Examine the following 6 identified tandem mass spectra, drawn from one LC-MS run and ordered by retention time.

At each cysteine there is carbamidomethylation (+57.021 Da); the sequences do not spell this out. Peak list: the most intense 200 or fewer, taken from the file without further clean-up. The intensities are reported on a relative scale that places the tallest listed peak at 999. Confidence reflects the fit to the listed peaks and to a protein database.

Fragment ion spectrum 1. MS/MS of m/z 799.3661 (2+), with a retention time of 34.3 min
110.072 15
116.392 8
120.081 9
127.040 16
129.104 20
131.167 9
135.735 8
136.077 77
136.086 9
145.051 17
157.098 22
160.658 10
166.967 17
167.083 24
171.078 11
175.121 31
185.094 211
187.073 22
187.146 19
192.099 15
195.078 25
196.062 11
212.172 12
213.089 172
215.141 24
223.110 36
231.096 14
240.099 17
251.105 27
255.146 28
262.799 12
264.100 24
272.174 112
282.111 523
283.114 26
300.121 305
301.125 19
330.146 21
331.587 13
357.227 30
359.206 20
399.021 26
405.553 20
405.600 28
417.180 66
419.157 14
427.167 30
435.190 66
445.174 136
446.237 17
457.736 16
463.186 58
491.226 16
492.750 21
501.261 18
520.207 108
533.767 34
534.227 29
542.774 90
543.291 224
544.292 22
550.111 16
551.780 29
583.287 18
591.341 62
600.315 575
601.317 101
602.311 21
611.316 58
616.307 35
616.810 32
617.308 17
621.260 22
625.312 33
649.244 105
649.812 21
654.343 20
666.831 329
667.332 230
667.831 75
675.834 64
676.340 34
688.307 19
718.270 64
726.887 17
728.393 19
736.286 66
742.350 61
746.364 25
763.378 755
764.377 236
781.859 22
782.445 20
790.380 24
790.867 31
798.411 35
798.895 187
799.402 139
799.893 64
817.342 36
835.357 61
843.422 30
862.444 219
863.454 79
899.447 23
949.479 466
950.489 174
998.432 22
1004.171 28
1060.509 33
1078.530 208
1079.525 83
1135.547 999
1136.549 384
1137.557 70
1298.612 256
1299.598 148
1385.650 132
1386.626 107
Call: N[+0.9840]PSYGESVYGPSSPR
How sure: almost certain, 99%
Mods: deamidation on N1
Precursor error: +7.5 ppm
Bonds covered: 13 of 14
Marked peaks:
136.077 immonium Y
175.121 y1
185.094 a2
187.073 internal-GE
195.078 b2-H2O
196.062 b2-NH3
213.089 b2
223.110 internal-SY-CO
251.105 internal-SY
255.146 y2-NH3
272.174 y2
282.111 b3-H2O
283.114 b3-H2O isotope
300.121 b3
301.125 b3 isotope
359.206 y3
435.190 a4
445.174 b4-H2O
446.237 y4
463.186 b4
520.207 b5
534.227 internal-PSYGE
543.291 y5
544.292 y5 isotope
583.287 y6-NH3
600.315 y6
601.317 y6 isotope
621.260 a6
649.244 b6
649.812 y12 2+
718.270 b7-H2O
736.286 b7
746.364 y7-NH3
763.378 y7
764.377 y7 isotope
817.342 b8-H2O
835.357 b8
862.444 y8
863.454 y8 isotope
949.479 y9
950.489 y9 isotope
998.432 b9
1060.509 y10-H2O
1078.530 y10
1079.525 y10 isotope
1135.547 y11
1136.549 y11 isotope
1137.557 y11 2nd isotope
1298.612 y12
1385.650 y13

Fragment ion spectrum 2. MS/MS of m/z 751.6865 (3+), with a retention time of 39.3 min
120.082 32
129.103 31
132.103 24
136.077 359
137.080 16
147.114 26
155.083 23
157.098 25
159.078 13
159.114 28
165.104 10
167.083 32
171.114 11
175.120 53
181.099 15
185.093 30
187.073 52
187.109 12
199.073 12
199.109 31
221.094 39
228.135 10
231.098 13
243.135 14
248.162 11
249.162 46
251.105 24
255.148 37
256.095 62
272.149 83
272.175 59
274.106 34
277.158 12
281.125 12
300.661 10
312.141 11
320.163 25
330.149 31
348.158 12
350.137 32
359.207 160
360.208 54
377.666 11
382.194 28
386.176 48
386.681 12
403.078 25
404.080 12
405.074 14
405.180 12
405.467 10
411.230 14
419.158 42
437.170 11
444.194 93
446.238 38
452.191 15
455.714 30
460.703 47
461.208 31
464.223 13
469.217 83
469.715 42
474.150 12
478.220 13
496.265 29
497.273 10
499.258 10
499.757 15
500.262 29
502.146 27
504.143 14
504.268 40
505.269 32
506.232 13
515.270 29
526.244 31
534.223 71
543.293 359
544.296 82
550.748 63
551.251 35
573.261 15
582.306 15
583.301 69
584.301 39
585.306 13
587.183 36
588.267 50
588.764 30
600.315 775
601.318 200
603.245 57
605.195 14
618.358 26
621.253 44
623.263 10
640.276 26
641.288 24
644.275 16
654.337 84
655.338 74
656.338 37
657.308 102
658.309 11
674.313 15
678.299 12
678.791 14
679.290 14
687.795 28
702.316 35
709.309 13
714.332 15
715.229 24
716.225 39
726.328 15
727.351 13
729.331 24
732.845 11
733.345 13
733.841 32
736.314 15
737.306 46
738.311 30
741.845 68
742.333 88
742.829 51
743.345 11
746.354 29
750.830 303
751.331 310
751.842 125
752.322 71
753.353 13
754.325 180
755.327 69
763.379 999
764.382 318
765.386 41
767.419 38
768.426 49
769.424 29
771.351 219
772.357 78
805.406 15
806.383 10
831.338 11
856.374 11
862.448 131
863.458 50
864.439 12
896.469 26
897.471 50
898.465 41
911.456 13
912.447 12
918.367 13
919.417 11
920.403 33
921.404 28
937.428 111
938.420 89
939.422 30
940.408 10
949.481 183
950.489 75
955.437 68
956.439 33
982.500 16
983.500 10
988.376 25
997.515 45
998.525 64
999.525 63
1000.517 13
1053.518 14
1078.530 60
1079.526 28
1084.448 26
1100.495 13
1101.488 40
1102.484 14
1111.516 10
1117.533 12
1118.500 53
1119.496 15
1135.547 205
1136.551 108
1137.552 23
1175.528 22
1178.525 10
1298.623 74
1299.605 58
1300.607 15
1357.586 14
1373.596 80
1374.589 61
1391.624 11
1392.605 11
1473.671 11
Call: PTMNVNNPSYGESVYGPSSPR
How sure: almost certain, 99%
Mods: none
Precursor error: +9.3 ppm
Bonds covered: 17 of 20
Marked peaks:
136.077 immonium Y
137.080 immonium Y isotope
155.083 internal-GP
157.098 internal-PS-CO
159.078 internal-GE-CO
159.114 internal-SV-CO
167.083 internal-PS-H2O
171.114 a2
175.120 y1
181.099 b2-H2O
185.093 internal-PS
187.073 internal-GE
187.109 internal-SV
199.109 b2
221.094 internal-YG
251.105 internal-SY
255.148 y2-NH3
256.095 internal-GES-H2O
272.149 y5 2+
272.175 y2
274.106 internal-GES
300.661 y6 2+
312.141 b3-H2O
320.163 internal-VYG
330.149 b3
348.158 internal-PSY
350.137 internal-YGE
359.207 y3
360.208 y3 isotope
382.194 y7 2+
405.180 internal-PSYG
437.170 internal-SYGE
444.194 b4
446.238 y4
534.223 internal-PSYGE
543.293 y5
544.296 y5 isotope
582.306 y6-H2O
600.315 y6
601.318 y6 isotope
621.253 internal-PSYGES
640.276 b6-NH3
657.308 b6
658.309 b6 isotope
732.845 y14-H2O 2+
733.345 y14-NH3 2+
741.845 y14 2+
746.354 y7-NH3
754.325 b7-NH3
755.327 b7-NH3 isotope
763.379 y7
764.382 y7 isotope
765.386 y7 2nd isotope
771.351 b7
772.357 b7 isotope
862.448 y8
863.458 y8 isotope
937.428 b9-H2O
949.481 y9
950.489 y9 isotope
955.437 b9
956.439 b9 isotope
1078.530 y10
1079.526 y10 isotope
1100.495 b10-H2O
1117.533 y11-H2O
1118.500 b10
1119.496 b10 isotope
1135.547 y11
1136.551 y11 isotope
1137.552 y11 2nd isotope
1175.528 b11
1298.623 y12
1373.596 b13-H2O
1374.589 b13-H2O isotope

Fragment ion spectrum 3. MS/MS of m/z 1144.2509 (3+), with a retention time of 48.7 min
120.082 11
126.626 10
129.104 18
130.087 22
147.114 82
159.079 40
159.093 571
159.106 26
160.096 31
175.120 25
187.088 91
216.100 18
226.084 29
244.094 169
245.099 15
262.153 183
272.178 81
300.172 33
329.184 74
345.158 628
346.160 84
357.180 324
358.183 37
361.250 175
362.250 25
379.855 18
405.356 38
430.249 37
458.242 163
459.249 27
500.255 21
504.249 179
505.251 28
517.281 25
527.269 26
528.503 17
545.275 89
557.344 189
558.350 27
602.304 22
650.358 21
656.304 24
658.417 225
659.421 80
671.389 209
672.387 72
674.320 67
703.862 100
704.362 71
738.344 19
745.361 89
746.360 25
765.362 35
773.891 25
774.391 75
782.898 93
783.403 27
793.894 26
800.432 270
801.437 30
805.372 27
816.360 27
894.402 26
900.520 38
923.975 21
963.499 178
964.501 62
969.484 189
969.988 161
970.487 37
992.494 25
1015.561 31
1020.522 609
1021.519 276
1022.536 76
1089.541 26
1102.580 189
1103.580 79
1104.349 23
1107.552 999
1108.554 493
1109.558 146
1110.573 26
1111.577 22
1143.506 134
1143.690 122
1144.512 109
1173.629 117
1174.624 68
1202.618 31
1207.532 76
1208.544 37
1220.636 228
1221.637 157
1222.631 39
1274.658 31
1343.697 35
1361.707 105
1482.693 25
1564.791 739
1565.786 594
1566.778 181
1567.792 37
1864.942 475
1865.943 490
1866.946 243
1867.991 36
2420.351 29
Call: [+42.0106]-NPITGDLETVHYRISKSAWLSGYENPVVSR
How sure: highly likely, 90%
Mods: acetylation on the N-terminus
Precursor error: -0.2 ppm
Bonds covered: 11 of 29
Marked peaks:
159.079 internal-TG
159.093 immonium W
160.096 immonium W isotope
175.120 y1
216.100 internal-EN-CO
226.084 internal-EN-H2O
244.094 internal-EN
245.099 internal-EN isotope
262.153 y2
272.178 internal-WL-CO
300.172 internal-WL
345.158 internal-SAW
346.160 internal-SAW isotope
458.242 internal-SAWL
459.249 internal-SAWL isotope
545.275 y10-H2O 2+
557.344 y5
558.350 y5 isotope
602.304 y11-NH3 2+
671.389 y6
672.387 y6 isotope
703.862 y12 2+
704.362 y12 2+ isotope
773.891 y14-H2O 2+
774.391 y14-NH3 2+
782.898 y14 2+
783.403 y14 2+ isotope
800.432 y7
801.437 y7 isotope
963.499 y8
964.501 y8 isotope
1020.522 y9
1021.519 y9 isotope
1089.541 y10-H2O
1107.552 y10
1108.554 y10 isotope
1109.558 y10 2nd isotope
1202.618 y11-H2O
1220.636 y11
1221.637 y11 isotope
1222.631 y11 2nd isotope
1564.791 y14
1565.786 y14 isotope
1566.778 y14 2nd isotope
1567.792 y14 3rd isotope

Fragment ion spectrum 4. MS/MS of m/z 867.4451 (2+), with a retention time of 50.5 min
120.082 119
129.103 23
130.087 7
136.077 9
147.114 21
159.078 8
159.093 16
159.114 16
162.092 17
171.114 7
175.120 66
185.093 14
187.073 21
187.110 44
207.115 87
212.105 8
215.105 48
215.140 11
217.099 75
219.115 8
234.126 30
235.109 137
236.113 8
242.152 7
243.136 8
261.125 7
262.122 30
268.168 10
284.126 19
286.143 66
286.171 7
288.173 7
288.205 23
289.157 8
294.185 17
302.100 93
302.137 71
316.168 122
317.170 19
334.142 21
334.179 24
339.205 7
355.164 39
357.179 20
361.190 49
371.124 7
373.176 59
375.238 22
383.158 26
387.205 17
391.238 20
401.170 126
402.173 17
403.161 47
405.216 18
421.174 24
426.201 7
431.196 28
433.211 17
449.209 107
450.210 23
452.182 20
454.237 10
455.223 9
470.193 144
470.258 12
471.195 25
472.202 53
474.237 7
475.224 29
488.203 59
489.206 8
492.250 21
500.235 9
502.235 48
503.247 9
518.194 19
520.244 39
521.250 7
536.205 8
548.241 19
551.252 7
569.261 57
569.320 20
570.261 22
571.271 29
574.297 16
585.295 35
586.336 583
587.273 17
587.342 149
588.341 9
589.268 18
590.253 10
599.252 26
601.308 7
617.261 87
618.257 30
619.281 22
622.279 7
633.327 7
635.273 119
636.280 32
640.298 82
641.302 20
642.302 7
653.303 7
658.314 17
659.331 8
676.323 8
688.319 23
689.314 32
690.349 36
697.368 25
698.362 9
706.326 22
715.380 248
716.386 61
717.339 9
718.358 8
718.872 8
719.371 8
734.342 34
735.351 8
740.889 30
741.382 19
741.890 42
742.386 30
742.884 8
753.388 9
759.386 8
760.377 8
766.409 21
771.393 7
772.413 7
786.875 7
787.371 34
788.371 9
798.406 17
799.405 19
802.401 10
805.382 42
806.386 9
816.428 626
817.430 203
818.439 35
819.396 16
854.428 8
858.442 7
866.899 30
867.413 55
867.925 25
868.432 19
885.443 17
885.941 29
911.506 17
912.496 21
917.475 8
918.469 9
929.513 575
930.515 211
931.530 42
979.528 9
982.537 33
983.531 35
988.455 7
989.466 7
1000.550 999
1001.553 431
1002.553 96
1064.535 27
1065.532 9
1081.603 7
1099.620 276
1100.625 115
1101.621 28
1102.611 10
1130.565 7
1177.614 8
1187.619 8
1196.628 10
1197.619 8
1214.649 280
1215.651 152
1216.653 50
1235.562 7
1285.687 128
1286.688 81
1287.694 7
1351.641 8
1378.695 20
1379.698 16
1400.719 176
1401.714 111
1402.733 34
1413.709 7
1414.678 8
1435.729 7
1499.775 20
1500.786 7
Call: FSVDADVALTEPNSLR
How sure: almost certain, 99%
Mods: none
Precursor error: +7.2 ppm
Bonds covered: 13 of 15
Marked peaks:
120.082 immonium F
159.078 internal-DA-CO
159.114 internal-SV-CO
171.114 internal-VA
175.120 y1
187.073 internal-DA
187.110 internal-SV
207.115 a2
212.105 internal-PN
215.105 internal-VD
215.140 internal-LT
217.099 b2-H2O
235.109 b2
236.113 b2 isotope
284.126 internal-SVD-H2O
286.143 internal-VDA
288.205 y2
302.100 internal-DAD
302.137 internal-SVD
316.168 b3-H2O
317.170 b3-H2O isotope
334.179 b3
357.179 internal-ADVA
373.176 internal-SVDA
375.238 y3
401.170 internal-VDAD
402.173 internal-VDAD isotope
431.196 b4-H2O
449.209 b4
450.210 b4 isotope
492.250 a5
502.235 b5-H2O
520.244 b5
521.250 b5 isotope
586.336 y5
587.342 y5 isotope
588.341 y5 2nd isotope
617.261 b6-H2O
635.273 b6
636.280 b6 isotope
697.368 y6-H2O
715.380 y6
716.386 y6 isotope
734.342 b7
735.351 b7 isotope
787.371 b8-H2O
788.371 b8-H2O isotope
799.405 y7-NH3
805.382 b8
806.386 b8 isotope
816.428 y7
817.430 y7 isotope
818.439 y7 2nd isotope
858.442 precursor-H2O 2+
911.506 y8-H2O
918.469 b9
929.513 y8
930.515 y8 isotope
982.537 y9-H2O
983.531 y9-NH3
1000.550 y9
1001.553 y9 isotope
1002.553 y9 2nd isotope
1081.603 y10-H2O
1099.620 y10
1100.625 y10 isotope
1101.621 y10 2nd isotope
1196.628 y11-H2O
1214.649 y11
1215.651 y11 isotope
1216.653 y11 2nd isotope
1285.687 y12
1286.688 y12 isotope
1287.694 y12 2nd isotope
1400.719 y13
1401.714 y13 isotope
1499.775 y14
1500.786 y14 isotope

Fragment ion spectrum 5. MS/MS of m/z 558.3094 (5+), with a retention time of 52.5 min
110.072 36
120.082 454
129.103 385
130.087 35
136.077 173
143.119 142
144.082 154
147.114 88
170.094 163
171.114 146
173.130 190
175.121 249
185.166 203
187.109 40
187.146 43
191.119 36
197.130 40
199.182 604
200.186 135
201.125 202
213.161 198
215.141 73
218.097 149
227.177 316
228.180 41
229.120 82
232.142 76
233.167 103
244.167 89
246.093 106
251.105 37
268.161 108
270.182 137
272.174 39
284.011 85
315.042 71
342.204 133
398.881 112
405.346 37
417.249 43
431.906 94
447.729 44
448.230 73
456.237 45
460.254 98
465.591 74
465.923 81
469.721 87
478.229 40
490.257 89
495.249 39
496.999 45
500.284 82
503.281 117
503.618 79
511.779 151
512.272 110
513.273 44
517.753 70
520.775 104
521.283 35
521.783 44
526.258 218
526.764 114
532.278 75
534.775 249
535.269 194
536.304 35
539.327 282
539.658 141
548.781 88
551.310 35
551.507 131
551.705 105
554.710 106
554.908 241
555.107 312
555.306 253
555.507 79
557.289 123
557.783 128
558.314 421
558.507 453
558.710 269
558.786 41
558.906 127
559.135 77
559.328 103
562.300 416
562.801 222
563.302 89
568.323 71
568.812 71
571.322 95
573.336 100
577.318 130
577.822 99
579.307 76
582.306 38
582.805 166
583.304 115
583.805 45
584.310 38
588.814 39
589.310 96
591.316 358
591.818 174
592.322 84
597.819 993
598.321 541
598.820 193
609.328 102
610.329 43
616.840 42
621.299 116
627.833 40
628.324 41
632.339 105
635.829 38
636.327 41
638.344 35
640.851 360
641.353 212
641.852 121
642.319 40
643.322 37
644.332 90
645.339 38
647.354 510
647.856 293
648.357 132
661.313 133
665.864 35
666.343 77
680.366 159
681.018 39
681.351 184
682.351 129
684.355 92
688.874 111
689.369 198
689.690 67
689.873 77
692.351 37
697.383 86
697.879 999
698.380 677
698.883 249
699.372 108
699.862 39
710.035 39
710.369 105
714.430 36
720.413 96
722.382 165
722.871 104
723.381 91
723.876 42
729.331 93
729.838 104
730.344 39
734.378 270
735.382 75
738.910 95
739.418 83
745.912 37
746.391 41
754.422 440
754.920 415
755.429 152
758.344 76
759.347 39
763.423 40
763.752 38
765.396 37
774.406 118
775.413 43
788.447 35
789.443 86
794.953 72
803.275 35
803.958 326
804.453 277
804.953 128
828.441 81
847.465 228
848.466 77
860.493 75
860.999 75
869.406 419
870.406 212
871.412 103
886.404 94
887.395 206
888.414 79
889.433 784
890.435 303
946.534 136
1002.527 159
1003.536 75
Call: KGDAKPEDNLLVLTVATKETEGFRR
How sure: highly likely, 90%
Mods: none
Precursor error: +6.4 ppm
Bonds covered: 14 of 24
Marked peaks:
120.082 immonium F
143.119 internal-VA-CO
171.114 internal-VA
173.130 internal-TV-CO
175.121 y1
185.166 internal-LV-CO
187.146 internal-LT-CO
197.130 internal-LT-H2O
199.182 internal-LL-CO
200.186 internal-LL-CO isotope
201.125 internal-TV
213.161 internal-LV
215.141 internal-LT
227.177 internal-LL
228.180 internal-LL isotope
268.161 y4 2+
398.881 y10 3+
431.906 y11 3+
447.729 y7 2+
465.591 y12 3+
465.923 y12 3+ isotope
469.721 b9-NH3 2+
478.229 b9 2+
500.284 b5
503.281 y13 3+
503.618 y13 3+ isotope
511.779 y8 2+
521.283 y23 5+
526.258 b10-NH3 2+
526.764 b10-NH3 2+ isotope
534.775 b10 2+
536.304 y14 3+
554.710 precursor-H2O 5+
554.908 precursor-NH3 5+
555.107 precursor-NH3 5+ isotope
555.306 precursor-NH3 5+ 2nd isotope
555.507 precursor-NH3 5+ 3rd isotope
558.314 precursor 5+
562.300 y9 2+
562.801 y9 2+ isotope
563.302 y9 2+ 2nd isotope
582.306 b11-H2O 2+
582.805 b11-NH3 2+
583.304 b11-NH3 2+ isotope
583.805 b11-NH3 2+ 2nd isotope
584.310 b11-NH3 2+ 3rd isotope
588.814 y10-H2O 2+
589.310 y10-NH3 2+
591.316 b11 2+
591.818 b11 2+ isotope
592.322 b11 2+ 2nd isotope
597.819 y10 2+
598.321 y10 2+ isotope
598.820 y10 2+ 2nd isotope
632.339 b12-NH3 2+
638.344 y11-H2O 2+
640.851 b12 2+
641.353 b12 2+ isotope
641.852 b12 2+ 2nd isotope
647.354 y11 2+
647.856 y11 2+ isotope
648.357 y11 2+ 2nd isotope
682.351 internal-PEDNLL
688.874 b13-NH3 2+
689.369 y12-NH3 2+
689.873 y12-NH3 2+ isotope
697.879 y12 2+
698.380 y12 2+ isotope
698.883 y12 2+ 2nd isotope
738.910 b14-H2O 2+
739.418 b14-H2O 2+ isotope
745.912 y13-NH3 2+
754.422 y13 2+
754.920 y13 2+ isotope
763.423 y20 3+
763.752 y20 3+ isotope
788.447 b15-H2O 2+
794.953 y14-H2O 2+
803.958 y14 2+
804.453 y14 2+ isotope
804.953 y14 2+ 2nd isotope
860.493 y15 2+
860.999 y15 2+ isotope

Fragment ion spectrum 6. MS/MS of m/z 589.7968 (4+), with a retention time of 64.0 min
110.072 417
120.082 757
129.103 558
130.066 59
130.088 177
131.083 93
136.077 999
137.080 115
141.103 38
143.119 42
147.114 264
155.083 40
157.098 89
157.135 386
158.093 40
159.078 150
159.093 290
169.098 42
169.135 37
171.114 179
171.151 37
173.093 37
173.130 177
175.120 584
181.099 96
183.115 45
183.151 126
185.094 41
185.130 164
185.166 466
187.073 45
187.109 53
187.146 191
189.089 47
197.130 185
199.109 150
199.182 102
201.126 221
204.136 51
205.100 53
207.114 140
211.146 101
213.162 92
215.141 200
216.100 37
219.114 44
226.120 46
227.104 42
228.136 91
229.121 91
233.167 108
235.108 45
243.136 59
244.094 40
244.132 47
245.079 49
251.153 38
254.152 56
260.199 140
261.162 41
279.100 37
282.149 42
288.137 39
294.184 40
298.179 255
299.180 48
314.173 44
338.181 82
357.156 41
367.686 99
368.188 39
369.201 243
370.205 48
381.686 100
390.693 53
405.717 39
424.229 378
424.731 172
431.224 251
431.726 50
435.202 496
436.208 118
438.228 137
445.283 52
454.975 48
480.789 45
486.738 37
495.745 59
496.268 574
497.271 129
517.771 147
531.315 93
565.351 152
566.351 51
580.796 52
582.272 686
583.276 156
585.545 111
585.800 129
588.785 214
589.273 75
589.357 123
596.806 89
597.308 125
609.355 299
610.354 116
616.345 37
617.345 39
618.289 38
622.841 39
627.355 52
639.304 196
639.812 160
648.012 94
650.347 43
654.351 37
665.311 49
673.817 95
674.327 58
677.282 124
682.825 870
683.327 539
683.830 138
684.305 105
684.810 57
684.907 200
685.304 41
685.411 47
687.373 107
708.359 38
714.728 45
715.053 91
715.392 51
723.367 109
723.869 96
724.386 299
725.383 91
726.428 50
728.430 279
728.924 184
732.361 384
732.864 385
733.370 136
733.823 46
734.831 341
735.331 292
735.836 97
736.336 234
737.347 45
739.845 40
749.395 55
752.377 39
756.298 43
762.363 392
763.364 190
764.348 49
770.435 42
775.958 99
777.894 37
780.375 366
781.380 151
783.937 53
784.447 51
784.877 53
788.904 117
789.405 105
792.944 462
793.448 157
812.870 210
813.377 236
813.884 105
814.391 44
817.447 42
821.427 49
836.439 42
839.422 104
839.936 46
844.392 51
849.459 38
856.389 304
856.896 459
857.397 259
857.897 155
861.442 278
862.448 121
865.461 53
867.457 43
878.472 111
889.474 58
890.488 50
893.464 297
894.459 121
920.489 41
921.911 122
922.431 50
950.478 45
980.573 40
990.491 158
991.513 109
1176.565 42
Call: RYDFPTLVSTWEHDLPSHR
How sure: almost certain, 99%
Mods: none
Precursor error: +7.8 ppm
Bonds covered: 14 of 18
Marked peaks:
110.072 immonium H
120.082 immonium F
136.077 immonium Y
137.080 immonium Y isotope
157.098 internal-PS-CO
158.093 y1-NH3
159.093 immonium W
169.098 internal-VS-H2O
171.114 internal-PT-CO
175.120 y1
181.099 internal-PT-H2O
183.151 internal-LP-CO
185.094 internal-PS
185.166 internal-LV-CO
187.109 internal-VS
187.146 internal-TL-CO
189.089 internal-ST
197.130 internal-TL-H2O
199.109 internal-PT
201.126 internal-DL-CO
211.146 internal-LP
213.162 internal-LV
215.141 internal-TL
229.121 internal-DL
279.100 internal-YD
288.137 internal-TW
298.179 internal-LPS
299.180 internal-LPS isotope
381.686 b6-H2O 2+
390.693 b6 2+
431.224 y7 2+
431.726 y7 2+ isotope
435.202 b3
436.208 b3 isotope
438.228 b7-H2O 2+
486.738 y8-H2O 2+
495.745 y8 2+
496.268 y4
497.271 y4 isotope
582.272 b4
583.276 b4 isotope
585.545 precursor-NH3 4+
585.800 precursor-NH3 4+ isotope
609.355 y5
610.354 y5 isotope
639.304 y10 2+
673.817 y11-H2O 2+
682.825 y11 2+
683.327 y11 2+ isotope
683.830 y11 2+ 2nd isotope
723.367 y12-H2O 2+
723.869 y12-H2O 2+ isotope
724.386 y6
725.383 y6 isotope
732.361 y12 2+
732.864 y12 2+ isotope
733.370 y12 2+ 2nd isotope
752.377 a6
762.363 b6-H2O
763.364 b6-H2O isotope
780.375 b6
781.380 b6 isotope
788.904 y13 2+
789.405 y13 2+ isotope
839.422 y14 2+
861.442 y7
862.448 y7 isotope
865.461 a7
893.464 b7
922.431 b15-NH3 2+
990.491 y8
1176.565 y9

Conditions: The sample derives from Homo sapiens. MS2 fragmentation method: HCD.